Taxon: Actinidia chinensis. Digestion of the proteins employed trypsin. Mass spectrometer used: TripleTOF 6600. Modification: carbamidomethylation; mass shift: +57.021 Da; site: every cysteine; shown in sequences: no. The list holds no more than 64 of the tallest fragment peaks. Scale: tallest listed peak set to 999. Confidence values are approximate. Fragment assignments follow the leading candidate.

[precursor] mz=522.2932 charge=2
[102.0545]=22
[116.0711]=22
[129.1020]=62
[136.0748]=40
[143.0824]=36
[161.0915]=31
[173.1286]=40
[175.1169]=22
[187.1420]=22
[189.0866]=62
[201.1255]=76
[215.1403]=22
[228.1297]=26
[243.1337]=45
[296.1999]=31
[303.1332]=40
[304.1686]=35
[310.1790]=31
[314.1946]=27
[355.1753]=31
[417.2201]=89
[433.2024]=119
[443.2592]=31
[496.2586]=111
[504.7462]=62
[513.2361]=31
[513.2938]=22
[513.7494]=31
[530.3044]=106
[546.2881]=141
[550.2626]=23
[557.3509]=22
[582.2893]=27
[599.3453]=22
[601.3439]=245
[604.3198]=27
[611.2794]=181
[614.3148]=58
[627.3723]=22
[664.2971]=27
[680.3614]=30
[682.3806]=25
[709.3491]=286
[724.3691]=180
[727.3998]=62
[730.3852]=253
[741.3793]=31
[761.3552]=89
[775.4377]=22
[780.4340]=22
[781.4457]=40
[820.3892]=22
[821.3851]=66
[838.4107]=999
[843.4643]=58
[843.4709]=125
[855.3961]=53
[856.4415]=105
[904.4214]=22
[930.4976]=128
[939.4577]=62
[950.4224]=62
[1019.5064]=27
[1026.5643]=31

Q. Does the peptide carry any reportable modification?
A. Negative.

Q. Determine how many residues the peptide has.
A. Its length is 9 residues.

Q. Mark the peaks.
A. 102.05 (Imm-E), 173.13 (a2), 175.12 (y1), 201.13 (b2), 296.20 (b3-H2O), 417.22 (y3), 513.29 (precursor-H2O++), 530.30 (y4), 601.34 (y5), 627.37 (b6), 730.39 (y6), 843.47 (y7), 930.50 (y8)

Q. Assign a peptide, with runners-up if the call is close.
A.
#1 LSIEALQNR, high